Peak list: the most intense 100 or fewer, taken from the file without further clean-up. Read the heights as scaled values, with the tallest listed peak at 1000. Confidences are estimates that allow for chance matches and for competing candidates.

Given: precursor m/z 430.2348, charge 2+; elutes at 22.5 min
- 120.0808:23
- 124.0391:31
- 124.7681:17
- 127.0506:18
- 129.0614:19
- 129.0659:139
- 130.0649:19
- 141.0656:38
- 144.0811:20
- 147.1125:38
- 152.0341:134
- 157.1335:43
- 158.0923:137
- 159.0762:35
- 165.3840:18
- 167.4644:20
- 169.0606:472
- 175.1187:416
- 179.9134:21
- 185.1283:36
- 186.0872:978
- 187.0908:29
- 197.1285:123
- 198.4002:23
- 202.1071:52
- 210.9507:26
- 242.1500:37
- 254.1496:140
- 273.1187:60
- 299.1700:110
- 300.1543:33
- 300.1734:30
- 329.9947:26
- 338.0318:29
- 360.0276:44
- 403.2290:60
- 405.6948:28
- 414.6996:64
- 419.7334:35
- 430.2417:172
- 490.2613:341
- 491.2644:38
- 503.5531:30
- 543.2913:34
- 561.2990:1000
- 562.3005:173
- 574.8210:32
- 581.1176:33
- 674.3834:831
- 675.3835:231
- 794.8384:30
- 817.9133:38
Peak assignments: [(175.1187, "y1"), (403.2290, "y3"), (490.2613, "y4"), (561.2990, "y5"), (674.3834, "y6"), (186.0872, "b2"), (299.1700, "b3"), (273.1187, "y2-NH3"), (543.2913, "y5-H2O"), (169.0606, "b2-NH3"), (158.0923, "a2"), (141.0656, "int. AS-H2O"), (157.1335, "int. IA-CO"), (159.0762, "int. AS"), (185.1283, "int. IA"), (242.1500, "int. QI"), (187.0908, "b2 isotope"), (300.1734, "b3 isotope"), (491.2644, "y4 isotope"), (562.3005, "y5 isotope"), (675.3835, "y6 isotope")]
Ranking:
1) GQIASLDR, very high, 99%
Molecular formula: C35H62N12O13
Calculated monoisotopic mass: 858.4559 Da
Bond coverage: 5 of 7
Protein's organism: Candidatus Thiodictyon

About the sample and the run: Sample species: Candidatus Thiodictyon syntrophicum str. Cad16. Conditions of this sample: strain: Cad16T; genome: GCA_002813775.1; material: cells from in situ dialysis bag culture; medium: autotrophic Pfennig's medium II; setting: Lake Cadagno chemocline, in situ. The peptides result from digestion with trypsin. Acquisition details: instrument Q Exactive, fragmentation HCD.